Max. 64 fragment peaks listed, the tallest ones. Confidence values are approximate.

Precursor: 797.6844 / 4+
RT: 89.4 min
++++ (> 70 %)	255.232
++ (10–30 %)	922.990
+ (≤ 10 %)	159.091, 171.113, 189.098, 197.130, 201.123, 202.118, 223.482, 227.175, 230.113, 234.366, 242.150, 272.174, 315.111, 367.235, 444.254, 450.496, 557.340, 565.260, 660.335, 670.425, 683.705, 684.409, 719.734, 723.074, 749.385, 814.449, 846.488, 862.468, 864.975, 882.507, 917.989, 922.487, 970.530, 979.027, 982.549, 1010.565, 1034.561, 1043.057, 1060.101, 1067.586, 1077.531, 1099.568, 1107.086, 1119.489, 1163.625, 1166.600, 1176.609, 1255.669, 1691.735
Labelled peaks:
m/z 922.99: y16++ isotope
m/z 922.49: y16++
m/z 979.03: y17++
m/z 749.39: b7
m/z 1043.06: y18++
m/z 557.34: y5
m/z 862.47: b8
m/z 660.34: b6-H2O
m/z 864.98: y15++
m/z 1107.09: y19++
m/z 670.43: y6
m/z 202.12: a2
m/z 565.26: b5
m/z 230.11: b2
m/z 1163.63: y20++
m/z 814.45: y14++
m/z 444.25: y4
Proposed peptides: {"[Carbamidomethyl]-TATFSIAILQQIDTSIREC[Carbamidomethyl]QALILAPTR": "70%"}

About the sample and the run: Sampled organism(s): Drosophila melanogaster. Sample conditions: material: ovary; extract: streptavidin-enriched biotinylated peptides. Digestion enzyme: trypsin. Instrument: Orbitrap Eclipse (fragmentation by HCD).